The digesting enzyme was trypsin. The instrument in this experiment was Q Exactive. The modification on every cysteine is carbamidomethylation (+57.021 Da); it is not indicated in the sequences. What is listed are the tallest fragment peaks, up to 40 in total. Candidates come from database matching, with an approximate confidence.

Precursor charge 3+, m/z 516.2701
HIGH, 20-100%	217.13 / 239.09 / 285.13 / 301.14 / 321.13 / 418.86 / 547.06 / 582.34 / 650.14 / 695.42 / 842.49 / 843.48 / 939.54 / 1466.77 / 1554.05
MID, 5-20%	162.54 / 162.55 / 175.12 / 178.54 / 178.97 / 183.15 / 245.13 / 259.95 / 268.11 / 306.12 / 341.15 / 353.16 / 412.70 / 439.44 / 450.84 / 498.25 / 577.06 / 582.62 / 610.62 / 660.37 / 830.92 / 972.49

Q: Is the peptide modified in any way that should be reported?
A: No, none.

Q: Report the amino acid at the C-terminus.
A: Arginine (R).

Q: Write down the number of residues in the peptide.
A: Peptide length = 12 residues.

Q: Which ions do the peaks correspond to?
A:
- 175.12: y1 +R
- 582.34: y4 +FFI
- 695.42: y5 +L
- 842.49: y6 +F
- 939.54: y7 +P
- 285.13: b2 +FH
- 353.16: b6(2+)

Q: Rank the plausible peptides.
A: FHADHPFLFFIR
Certainty: very high
Other possibilities: none

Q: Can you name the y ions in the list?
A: y1, y4, y5, y6 and y7.

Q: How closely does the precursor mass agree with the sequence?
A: Compared with the calculated m/z (516.2700), the error amounts to +0.2 ppm.

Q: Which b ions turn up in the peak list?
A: b2 and b6.

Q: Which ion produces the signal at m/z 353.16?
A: The annotation at m/z 353.16 is b6(2+), which stands for the first 6 residues (FHADHP), charge 2+.